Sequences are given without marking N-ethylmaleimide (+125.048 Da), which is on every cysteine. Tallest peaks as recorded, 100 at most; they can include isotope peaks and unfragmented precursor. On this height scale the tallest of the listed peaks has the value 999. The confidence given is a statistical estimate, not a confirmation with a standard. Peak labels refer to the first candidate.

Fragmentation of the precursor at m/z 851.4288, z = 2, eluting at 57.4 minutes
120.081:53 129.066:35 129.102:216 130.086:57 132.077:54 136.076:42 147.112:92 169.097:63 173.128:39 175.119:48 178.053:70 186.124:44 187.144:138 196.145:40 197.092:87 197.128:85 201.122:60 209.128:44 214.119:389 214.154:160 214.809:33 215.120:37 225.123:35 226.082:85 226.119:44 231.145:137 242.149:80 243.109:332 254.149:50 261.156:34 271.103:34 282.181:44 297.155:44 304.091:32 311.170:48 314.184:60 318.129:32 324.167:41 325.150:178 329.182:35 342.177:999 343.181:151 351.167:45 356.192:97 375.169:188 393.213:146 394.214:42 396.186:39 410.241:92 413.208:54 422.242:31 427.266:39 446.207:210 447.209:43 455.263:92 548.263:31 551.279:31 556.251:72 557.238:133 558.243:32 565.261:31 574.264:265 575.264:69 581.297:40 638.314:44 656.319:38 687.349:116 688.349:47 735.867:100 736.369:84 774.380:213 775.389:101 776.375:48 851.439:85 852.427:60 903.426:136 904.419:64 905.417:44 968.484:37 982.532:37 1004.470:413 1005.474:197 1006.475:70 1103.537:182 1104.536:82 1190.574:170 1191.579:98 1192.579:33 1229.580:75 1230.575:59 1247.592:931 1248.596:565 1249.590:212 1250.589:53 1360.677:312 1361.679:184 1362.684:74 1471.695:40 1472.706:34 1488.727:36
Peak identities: 147.11 [y1], 375.17 [y2], 446.21 [y3], 574.26 [y4], 687.35 [y5], 774.38 [y6], 903.43 [y7], 1004.47 [y8], 1103.54 [y9], 1190.57 [y10], 1247.59 [y11], 1360.68 [y12], 1488.73 [y13], 214.12 [b2], 342.18 [b3], 455.26 [b4], 129.10 [y1-H2O], 130.09 [y1-NH3], 556.25 [y4-H2O], 557.24 [y4-NH3], 1229.58 [y11-H2O], 1471.70 [y13-NH3], 735.87 [y13-H2O^2], 197.09 [b2-NH3], 324.17 [b3-H2O], 325.15 [b3-NH3], 186.12 [a2], 314.18 [a3], 427.27 [a4], 173.13 [int(VT-CO)], 201.12 [int(VT)], 214.15 [int(QI-CO)], 242.15 [int(QI)], 243.11 [int(NQ)], 311.17 [int(SLQ-H2O)], 318.13 [int(TES)], 329.18 [int(SLQ)], 356.19 [int(NQI)], 215.12 [b2 isotope], 343.18 [b3 isotope], 447.21 [y3 isotope], 558.24 [y4-NH3 isotope], 575.26 [y4 isotope], 688.35 [y5 isotope], 736.37 [y13-H2O^2 isotope], 775.39 [y6 isotope], 1005.47 [y8 isotope], 1006.48 [y8 2nd isotope], 1104.54 [y9 isotope], 1191.58 [y10 isotope], 1192.58 [y10 2nd isotope], 1230.58 [y11-H2O isotope], 1248.60 [y11 isotope], 1249.59 [y11 2nd isotope], 1250.59 [y11 3rd isotope], 1361.68 [y12 isotope], 1362.68 [y12 2nd isotope], 1472.71 [y13-NH3 isotope]
Proposed sequence: VNQIGSVTESLQACK (prob. 50%); VNQIGSVTESIQACK (prob. 50%)

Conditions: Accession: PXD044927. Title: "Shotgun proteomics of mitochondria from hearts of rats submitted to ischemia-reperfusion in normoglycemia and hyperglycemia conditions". Source organism: Rattus norvegicus. Mitochondria isolated from perfused hearts; proteins briefly run into SDS-PAGE, single band excised, trypsin digested; label-free LC-MS/MS on Q Exactive HF. Conditions of this sample: material: cardiac mitochondria; treatment: ex vivo ischemia-reperfusion; medium: hyperglycemic Krebs-Henseleit buffer. Proteins were subjected to digestion with trypsin. The instrument used was Q Exactive HF.